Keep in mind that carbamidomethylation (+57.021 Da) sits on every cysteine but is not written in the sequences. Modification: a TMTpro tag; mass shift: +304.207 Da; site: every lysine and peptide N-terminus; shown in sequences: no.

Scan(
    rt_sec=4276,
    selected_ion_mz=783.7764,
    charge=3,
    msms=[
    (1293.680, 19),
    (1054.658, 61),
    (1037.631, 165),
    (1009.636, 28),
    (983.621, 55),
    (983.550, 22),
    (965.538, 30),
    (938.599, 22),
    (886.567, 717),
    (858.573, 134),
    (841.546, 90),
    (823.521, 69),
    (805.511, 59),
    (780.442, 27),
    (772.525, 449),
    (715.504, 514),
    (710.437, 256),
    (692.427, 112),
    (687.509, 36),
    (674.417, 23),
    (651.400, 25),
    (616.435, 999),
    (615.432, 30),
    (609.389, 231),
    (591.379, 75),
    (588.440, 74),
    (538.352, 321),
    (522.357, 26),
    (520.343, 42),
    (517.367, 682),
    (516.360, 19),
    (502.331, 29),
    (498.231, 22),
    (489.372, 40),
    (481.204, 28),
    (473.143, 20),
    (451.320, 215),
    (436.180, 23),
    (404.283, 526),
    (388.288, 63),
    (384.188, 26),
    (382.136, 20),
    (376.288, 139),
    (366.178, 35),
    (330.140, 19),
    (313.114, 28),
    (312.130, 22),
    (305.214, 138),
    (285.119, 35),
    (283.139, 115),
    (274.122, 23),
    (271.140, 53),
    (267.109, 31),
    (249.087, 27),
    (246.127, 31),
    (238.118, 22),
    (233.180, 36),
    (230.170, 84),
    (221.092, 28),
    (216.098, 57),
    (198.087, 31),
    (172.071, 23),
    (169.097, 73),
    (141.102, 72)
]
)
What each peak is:
* 451.320 = y1
* 538.352 = y2
* 609.389 = y3
* 710.437 = y4
* 823.521 = y5
* 983.550 = y6
* 404.283 = b1
* 517.367 = b2
* 616.435 = b3
* 715.504 = b4
* 772.525 = b5
* 886.567 = b6
* 983.621 = b7
* 1054.658 = b8
* 520.343 = y2-H2O
* 591.379 = y3-H2O
* 692.427 = y4-H2O
* 805.511 = y5-H2O
* 965.538 = y6-H2O
* 1037.631 = b8-NH3
* 376.288 = a1
* 489.372 = a2
* 588.440 = a3
* 687.509 = a4
* 858.573 = a6
* 141.102 = internal PA-CO
* 169.097 = internal PA
* 172.071 = internal GN
* 198.087 = internal NT-H2O
* 216.098 = internal NT
* 246.127 = internal CL-CO
* 271.140 = internal VGN
* 274.122 = internal CL
* 283.139 = internal NPA
* 313.114 = internal NTN(-nh3)
* 384.188 = internal PANT
* 473.143 = internal NTN(-nh3)C
* 481.204 = internal PANTN(-nh3)
* 305.214 = intact tag
Best hit: VIVVGNPANTN(-nh3)CLTASK (very low, 35%); else VIVVGNPAN(-nh3)TNCLTASK (very low, 35%); else anything else (very low, 30%)
Positional isomers that this scan does not fully resolve.
Precursor neutral mass: 2348.307 Da

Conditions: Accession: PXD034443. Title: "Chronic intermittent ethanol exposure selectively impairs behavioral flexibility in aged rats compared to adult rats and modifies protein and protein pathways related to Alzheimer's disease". The sample material stems from Rattus norvegicus. Experimental condition: material: hippocampus; time: young adult (8 weeks old at start); tmt mix: ethanol gavage and water gavage rats; fraction: 16. The proteins underwent trypsin digestion. Data acquired on Q Exactive HF.